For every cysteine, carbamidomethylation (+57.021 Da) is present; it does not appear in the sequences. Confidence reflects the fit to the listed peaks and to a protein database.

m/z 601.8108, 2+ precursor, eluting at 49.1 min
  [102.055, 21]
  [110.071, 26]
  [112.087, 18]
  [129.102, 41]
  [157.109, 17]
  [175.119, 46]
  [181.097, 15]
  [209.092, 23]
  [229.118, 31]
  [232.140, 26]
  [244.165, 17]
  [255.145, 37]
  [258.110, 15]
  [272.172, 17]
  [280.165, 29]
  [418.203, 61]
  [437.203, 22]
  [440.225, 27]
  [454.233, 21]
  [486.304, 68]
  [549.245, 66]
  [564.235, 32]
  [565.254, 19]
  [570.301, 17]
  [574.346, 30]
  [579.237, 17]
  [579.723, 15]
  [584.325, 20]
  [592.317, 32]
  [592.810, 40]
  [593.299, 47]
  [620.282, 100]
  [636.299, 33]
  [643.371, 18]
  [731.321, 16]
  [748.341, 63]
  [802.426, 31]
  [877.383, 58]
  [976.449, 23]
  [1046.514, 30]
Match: RPIMGEIACR
Estimated confidence: tentative
Measured neutral mass: 1201.607 Da
Fragment ions:
  [102.055, 21] [Imm-E]
  [110.071, 26] [n/a]
  [112.087, 18] [Imm-R-NH3]
  [129.102, 41] [n/a]
  [157.109, 17] [y(1)-H2O]
  [175.119, 46] [y(1)]
  [181.097, 15] [n/a]
  [209.092, 23] [n/a]
  [229.118, 31] [n/a]
  [232.140, 26] [n/a]
  [244.165, 17] [n/a]
  [255.145, 37] [n/a]
  [258.110, 15] [n/a]
  [272.172, 17] [n/a]
  [280.165, 29] [n/a]
  [418.203, 61] [n/a]
  [437.203, 22] [n/a]
  [440.225, 27] [n/a]
  [454.233, 21] [n/a]
  [486.304, 68] [n/a]
  [549.245, 66] [n/a]
  [564.235, 32] [n/a]
  [565.254, 19] [n/a]
  [570.301, 17] [n/a]
  [574.346, 30] [n/a]
  [579.237, 17] [n/a]
  [579.723, 15] [n/a]
  [584.325, 20] [n/a]
  [592.317, 32] [n/a]
  [592.810, 40] [prec-H2O^2]
  [593.299, 47] [prec-NH3^2]
  [620.282, 100] [n/a]
  [636.299, 33] [n/a]
  [643.371, 18] [n/a]
  [731.321, 16] [n/a]
  [748.341, 63] [n/a]
  [802.426, 31] [n/a]
  [877.383, 58] [n/a]
  [976.449, 23] [n/a]
  [1046.514, 30] [y(9)]
Probably co-isolated: EPVEQAMGEGR [z=2] - 232.140 [y(2)]; 418.203 [y(4)]; 549.245 [y(5)]; 620.282 [y(6)]; 748.341 [y(7)]; 877.383 [y(8)]; 976.449 [y(9)]

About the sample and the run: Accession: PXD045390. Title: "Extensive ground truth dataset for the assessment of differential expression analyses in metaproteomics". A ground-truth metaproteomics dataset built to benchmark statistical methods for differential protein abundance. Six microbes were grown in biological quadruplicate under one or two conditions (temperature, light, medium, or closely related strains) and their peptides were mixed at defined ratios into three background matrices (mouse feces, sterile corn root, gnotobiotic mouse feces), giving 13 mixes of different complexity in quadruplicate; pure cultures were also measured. enzyme=trypsin. For these measurements the instrument was Orbitrap Exploris 480 and fragmentation was done by HCD.